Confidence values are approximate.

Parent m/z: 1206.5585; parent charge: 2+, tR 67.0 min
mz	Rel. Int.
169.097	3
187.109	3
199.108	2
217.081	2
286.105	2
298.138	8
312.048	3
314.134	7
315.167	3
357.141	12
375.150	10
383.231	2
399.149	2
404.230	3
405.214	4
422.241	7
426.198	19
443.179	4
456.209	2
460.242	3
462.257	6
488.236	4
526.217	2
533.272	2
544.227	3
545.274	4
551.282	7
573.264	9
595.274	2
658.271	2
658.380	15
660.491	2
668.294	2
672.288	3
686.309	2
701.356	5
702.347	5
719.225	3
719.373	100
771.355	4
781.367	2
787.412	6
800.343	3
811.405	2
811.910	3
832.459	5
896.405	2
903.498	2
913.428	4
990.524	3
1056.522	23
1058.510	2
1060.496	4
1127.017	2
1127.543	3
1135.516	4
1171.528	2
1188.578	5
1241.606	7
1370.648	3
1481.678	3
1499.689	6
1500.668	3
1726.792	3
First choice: AAPTDETNIEEGGAPGDEPVK[Carboxymethyl]EK
Confidence: 0.55
Lower-ranked matches: AAPTDETNIEEGGAPGDEPVKEK[Carboxymethyl] - 0.15; something unlisted - 0.30
Same sequence; the site is what is uncertain.
Precursor neutral mass: 2411.102 Da
Fragment ions, taking the likeliest candidate: 462.26: y3 | 658.38: y5 | 787.41: y6 | 1056.52: y9 | 1127.54: y10 | 1241.61: y12 | 1370.65: y13 | 1499.69: y14 | 1726.79: y16 | 1135.52: y21^2 | 456.21: b5 | 686.31: b7 | 800.34: b8 | 913.43: b9 | 1171.53: b11 | 1481.68: y14-H2O | 1127.02: y21-NH3^2 | 668.29: b7-H2O | 896.41: b9-NH3 | 314.13: internal PTD | 383.23: internal PVK[Carboxymethyl] | 399.15: internal PGDE | 443.18: internal PTDE | 544.23: internal PTDET | 595.27: internal PGDEPV | 658.27: internal PTDETN

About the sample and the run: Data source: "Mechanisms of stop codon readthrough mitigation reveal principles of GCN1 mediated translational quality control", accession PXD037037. The study's record names Caenorhabditis elegans and Homo sapiens. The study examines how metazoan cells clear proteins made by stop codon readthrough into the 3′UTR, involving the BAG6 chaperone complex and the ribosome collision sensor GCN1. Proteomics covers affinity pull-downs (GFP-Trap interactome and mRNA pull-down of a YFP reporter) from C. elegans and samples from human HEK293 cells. The proteins underwent trypsin digestion. Mass spectrometer Q Exactive HF, fragmentation HCD.